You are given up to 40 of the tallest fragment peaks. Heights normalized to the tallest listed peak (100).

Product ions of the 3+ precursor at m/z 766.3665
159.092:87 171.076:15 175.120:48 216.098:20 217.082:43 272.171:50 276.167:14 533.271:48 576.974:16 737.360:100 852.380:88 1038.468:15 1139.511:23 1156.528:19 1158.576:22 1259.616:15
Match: TDAEIERETLTWDGFGEATR
Est. probability: 0.90
Modifications: none
Molecular formula: C98H149N27O37
Calculated mass: 2296.0608 Da
Precursor error: +7.4 ppm
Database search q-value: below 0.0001
Order taken from the database: T1-D2, A3-L10, G14-F15, G16-A18
Peak annotations:
  159.092 immonium W
  175.120 y1
  217.082 b2
  276.167 y2
  533.271 y5
  737.360 y7
  852.380 y8
  1038.468 y9
  1139.511 y10
  1158.576 b10
  1259.616 b11

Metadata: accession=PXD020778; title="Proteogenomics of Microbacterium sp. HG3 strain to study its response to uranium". The sample derives from Microbacterium sp. Recorded for this sample: strain: HG3. Proteins were subjected to digestion with trypsin. The mass spectrometer was Q Exactive HF.